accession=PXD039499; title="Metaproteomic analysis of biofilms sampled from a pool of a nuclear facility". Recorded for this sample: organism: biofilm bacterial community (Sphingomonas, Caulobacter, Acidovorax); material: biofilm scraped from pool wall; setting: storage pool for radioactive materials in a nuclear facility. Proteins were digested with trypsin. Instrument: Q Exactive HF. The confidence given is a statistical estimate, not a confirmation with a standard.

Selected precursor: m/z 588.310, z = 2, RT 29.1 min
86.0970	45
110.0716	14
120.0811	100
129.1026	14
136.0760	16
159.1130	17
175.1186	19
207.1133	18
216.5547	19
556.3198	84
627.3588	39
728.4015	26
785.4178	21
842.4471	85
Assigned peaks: 175.1186 y1 +R, 556.3198 y5, 627.3588 y6 +A, 728.4015 y7 +T, 785.4178 y8 +G, 842.4471 y9 +G, 159.1130 a2, 120.0811 immonium F
Proposed sequence: VSFGGTAPANVR
Conf.: secure
Modified residues: none; Elemental formula: C51H82N16O16; Bonds covered: 6 of 11; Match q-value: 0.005; Neutral mass: 1174.605 Da; Stretches of unproven order: V1-F3, P8-V11